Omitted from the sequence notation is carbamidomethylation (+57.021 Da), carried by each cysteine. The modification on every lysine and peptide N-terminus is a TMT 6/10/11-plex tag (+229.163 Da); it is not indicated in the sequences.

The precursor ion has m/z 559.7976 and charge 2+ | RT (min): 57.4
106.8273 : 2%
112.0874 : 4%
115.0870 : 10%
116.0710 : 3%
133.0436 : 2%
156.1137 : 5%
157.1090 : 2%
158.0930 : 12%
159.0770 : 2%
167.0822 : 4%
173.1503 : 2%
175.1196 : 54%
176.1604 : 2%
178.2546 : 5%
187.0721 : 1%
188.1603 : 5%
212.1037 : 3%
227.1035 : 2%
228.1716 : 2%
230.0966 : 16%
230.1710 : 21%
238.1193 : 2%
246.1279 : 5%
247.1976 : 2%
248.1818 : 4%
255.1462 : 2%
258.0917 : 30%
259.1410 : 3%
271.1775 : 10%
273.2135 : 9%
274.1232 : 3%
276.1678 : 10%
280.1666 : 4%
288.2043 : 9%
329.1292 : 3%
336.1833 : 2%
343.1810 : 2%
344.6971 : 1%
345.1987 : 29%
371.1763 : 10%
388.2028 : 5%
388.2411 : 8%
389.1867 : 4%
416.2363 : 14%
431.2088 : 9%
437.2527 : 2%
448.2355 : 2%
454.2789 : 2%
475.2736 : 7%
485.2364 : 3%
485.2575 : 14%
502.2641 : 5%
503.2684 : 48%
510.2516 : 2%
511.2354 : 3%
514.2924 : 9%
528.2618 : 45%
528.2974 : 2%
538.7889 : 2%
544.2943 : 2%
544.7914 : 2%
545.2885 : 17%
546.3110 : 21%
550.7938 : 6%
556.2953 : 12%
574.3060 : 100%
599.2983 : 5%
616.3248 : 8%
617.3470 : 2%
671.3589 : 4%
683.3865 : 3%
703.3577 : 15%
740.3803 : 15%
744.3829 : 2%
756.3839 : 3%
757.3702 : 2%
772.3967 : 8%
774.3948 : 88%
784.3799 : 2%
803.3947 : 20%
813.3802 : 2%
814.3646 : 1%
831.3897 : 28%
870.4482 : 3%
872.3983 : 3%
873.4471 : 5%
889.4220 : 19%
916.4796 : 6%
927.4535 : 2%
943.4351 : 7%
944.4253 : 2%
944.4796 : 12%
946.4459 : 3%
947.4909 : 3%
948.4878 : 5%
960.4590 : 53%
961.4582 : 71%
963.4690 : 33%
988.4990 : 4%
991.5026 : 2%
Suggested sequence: DASAPCLR 99%
Modified residues: only the fixed ones; Calculated monoisotopic mass: 1117.5753 Da; Share of listed intensity explained: 65%; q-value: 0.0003; From protein: dTDP-4-dehydrorhamnose 3,5-epimerase (Dhaf_4471, B8FVS1); Residues: 168-175; Species: Desulfitobacterium hafniense; Residues whose order the peaks leave open: none
Ion assignments: [(112.0874, "Imm-R-NH3"), (133.0436, "Imm-C(cam)"), (157.1090, "y1-H2O"), (158.0930, "y1-NH3"), (159.0770, "internal AS"), (175.1196, "y1"), (230.0966, "internal PC-CO"), (230.1710, "tag ion"), (246.1279, "internal CL-CO"), (258.0917, "internal PC"), (271.1775, "y2-NH3"), (274.1232, "internal CL"), (288.2043, "y2"), (329.1292, "internal APC"), (343.1810, "y6-H2O^2+"), (345.1987, "b1"), (371.1763, "internal PCL"), (388.2411, "a2"), (416.2363, "b2"), (431.2088, "y3-NH3"), (448.2355, "y3"), (475.2736, "a3"), (485.2575, "b3-H2O"), (503.2684, "b3"), (528.2618, "y4-NH3"), (545.2885, "y4"), (546.3110, "a4"), (550.7938, "precursor-H2O^2+"), (556.2953, "b4-H2O"), (574.3060, "b4"), (599.2983, "y5-NH3"), (616.3248, "y5"), (671.3589, "b5"), (703.3577, "y6"), (756.3839, "y7-H2O"), (757.3702, "y7-NH3"), (774.3948, "y7"), (803.3947, "a6"), (813.3802, "b6-H2O"), (831.3897, "b6"), (916.4796, "a7"), (944.4796, "b7")]

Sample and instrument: In terms of species, the sample is from Desulfitobacterium hafniense DCB-2. Experimental condition: strain: DCB-2; material: cells; extract: OFF-Gel peptide fraction; fraction: 03. Protein cleavage by trypsin. Instrument: Orbitrap Fusion Lumos (fragmentation by HCD).